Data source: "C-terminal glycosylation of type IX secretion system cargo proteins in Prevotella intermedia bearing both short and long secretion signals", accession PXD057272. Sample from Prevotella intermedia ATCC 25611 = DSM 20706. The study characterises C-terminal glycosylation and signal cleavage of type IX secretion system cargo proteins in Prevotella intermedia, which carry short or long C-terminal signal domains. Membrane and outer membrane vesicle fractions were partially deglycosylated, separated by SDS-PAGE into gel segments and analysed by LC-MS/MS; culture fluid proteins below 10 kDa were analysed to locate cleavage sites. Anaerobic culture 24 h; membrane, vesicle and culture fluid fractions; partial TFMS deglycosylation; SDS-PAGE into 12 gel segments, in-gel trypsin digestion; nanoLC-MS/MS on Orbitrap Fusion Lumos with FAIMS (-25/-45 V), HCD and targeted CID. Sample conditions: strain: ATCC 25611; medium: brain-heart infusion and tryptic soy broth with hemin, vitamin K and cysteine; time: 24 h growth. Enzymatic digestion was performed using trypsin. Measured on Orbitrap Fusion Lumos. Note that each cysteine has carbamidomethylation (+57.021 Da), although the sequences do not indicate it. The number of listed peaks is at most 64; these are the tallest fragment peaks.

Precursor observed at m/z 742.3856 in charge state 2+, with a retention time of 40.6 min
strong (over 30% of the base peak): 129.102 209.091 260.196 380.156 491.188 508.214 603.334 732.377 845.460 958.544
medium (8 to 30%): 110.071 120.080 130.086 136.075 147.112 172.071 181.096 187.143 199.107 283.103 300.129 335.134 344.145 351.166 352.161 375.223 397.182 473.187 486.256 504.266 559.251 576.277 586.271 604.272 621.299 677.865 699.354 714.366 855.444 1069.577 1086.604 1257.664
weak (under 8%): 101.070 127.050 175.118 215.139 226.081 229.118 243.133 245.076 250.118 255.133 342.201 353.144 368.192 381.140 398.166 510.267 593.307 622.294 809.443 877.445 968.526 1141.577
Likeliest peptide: EPGNQILEVEDLK, very strong
Molecular formula: C64H106N16O24; Monoisotopic mass: 1482.7566 Da; Error: +0.0 ppm; Precursor neutral mass: 1482.757 Da; Residues whose order the peaks leave open: G3-N4
Assignments:
y1: 147.112
y2: 260.196
y3: 375.223
y4: 504.266
y5: 603.334
y6: 732.377
y7: 845.460
y8: 958.544
y9: 1086.604
y11: 1257.664
y12^2+: 677.865
b4: 398.166
y1-H2O: 129.102
y1-NH3: 130.086
y4-H2O: 486.256
y6-H2O: 714.366
y9-NH3: 1069.577
b2-H2O: 209.091
b4-H2O: 380.156
b4-NH3: 381.140
b5-H2O: 508.214
b6-H2O: 621.299
a2: 199.107
int. GN: 172.071
int. LE-CO: 215.139
int. EV: 229.118
int. LE: 243.133
int. ED: 245.076
int. GNQ: 300.129
int. LEV: 342.201
int. VED: 344.145
int. PGNQ: 397.182
int. EVED: 473.187
int. PGNQI: 510.267
imm Q: 101.070